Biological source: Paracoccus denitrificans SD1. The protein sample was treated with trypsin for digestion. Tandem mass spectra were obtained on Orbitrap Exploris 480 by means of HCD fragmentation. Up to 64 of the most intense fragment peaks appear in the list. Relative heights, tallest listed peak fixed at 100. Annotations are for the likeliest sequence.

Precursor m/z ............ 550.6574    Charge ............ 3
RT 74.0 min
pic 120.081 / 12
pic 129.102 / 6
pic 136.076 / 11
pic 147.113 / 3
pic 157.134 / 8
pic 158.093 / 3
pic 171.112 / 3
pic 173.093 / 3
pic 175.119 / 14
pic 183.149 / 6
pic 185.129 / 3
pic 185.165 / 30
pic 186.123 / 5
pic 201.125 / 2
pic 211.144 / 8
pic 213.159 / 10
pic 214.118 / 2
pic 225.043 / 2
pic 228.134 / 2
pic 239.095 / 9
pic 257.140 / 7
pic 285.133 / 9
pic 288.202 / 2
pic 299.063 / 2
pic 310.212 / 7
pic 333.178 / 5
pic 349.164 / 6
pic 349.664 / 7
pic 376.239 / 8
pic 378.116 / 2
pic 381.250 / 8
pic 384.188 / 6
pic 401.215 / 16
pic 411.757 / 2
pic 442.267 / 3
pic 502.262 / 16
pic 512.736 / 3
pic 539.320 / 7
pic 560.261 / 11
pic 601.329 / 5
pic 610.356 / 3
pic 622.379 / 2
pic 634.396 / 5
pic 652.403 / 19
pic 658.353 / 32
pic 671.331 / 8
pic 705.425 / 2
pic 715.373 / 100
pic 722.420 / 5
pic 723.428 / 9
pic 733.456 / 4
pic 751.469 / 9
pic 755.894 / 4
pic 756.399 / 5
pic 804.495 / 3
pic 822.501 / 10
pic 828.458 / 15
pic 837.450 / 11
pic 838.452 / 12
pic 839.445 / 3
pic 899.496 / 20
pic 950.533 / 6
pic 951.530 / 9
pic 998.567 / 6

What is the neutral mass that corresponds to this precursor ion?
1648.950 Da; that is (m/z − 1.00728) times 3.

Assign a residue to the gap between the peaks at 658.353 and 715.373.
The distance between the peaks is 57.020, which fits the residue mass of glycine (G), 57.021.

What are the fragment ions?
y1 +R at 175.119; y3 +PE at 401.215; y4 +T at 502.262; y5 +V at 601.329; y6 +G at 658.353; y7 +G at 715.373; y8 +I at 828.458; y9 +A at 899.496; y10 +V at 998.567; b2 +LV at 213.159; b5 +GAT at 442.267; b6 +P at 539.320; b7 +L at 652.403; b8 +V at 751.469; y1-17 at 158.093; y3-17 at 384.188; b7-18 at 634.396; b8-18 at 733.456; b9-18 at 804.495; a2 at 185.165; internal AI-28 at 157.134; internal VA at 171.112; internal AT at 173.093; internal PL-28 at 183.149; internal AI at 185.129; internal VT at 201.125; internal PL at 211.144; internal GGV at 214.118; internal VGA at 228.134; internal PLV at 310.212; internal PLVA at 381.250

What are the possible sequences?
LVGATPLVAIGGVTPER
ID confidence: 0.99
Likely also present: HFGFAHLDTGLLYR/3 at m/z 549.62, with b2 at 285.133; b5 at 560.261; y6 at 722.420; y7 at 837.450; y8 at 950.533